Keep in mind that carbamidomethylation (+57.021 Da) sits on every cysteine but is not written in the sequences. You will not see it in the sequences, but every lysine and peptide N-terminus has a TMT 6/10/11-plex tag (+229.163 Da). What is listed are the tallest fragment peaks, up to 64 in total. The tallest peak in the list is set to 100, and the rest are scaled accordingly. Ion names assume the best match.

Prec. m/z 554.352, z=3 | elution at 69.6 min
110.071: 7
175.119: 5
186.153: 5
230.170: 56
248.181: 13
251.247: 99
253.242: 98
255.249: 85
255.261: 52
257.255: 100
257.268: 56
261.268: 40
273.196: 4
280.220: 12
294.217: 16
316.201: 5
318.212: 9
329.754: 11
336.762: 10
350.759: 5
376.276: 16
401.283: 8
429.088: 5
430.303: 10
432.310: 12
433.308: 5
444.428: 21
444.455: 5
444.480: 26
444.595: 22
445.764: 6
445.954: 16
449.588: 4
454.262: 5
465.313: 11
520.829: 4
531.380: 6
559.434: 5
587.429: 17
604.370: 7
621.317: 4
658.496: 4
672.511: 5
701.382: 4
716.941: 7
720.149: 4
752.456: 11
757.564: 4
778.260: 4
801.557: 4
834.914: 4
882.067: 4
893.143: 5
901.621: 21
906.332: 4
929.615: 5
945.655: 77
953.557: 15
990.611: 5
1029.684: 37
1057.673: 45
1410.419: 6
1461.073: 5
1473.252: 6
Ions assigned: 376.276 y1, 604.370 y3, 587.429 b1, 294.217 b1++, 350.759 b2++, 801.557 b3, 401.283 b3++, 929.615 b4, 465.313 b4++, 1057.673 b5, 520.829 b5-NH3++, 559.434 a1, 672.511 a2, 901.621 a4, 1029.684 a5, 230.170 cleaved tag
Leading candidate: KITQQMPK [low]

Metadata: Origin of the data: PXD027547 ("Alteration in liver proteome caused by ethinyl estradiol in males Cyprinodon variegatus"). organism=Cyprinodon variegatus. Conditions of this sample: run type: fraction series; material: liver; sex: male; TMT mix: 5 ethinyl estradiol 100 ng/L pools and 5 solvent control (DMSO) pools; time: 7 days exposure. Peptides were generated by digestion with trypsin. The instrument was LTQ Orbitrap Elite.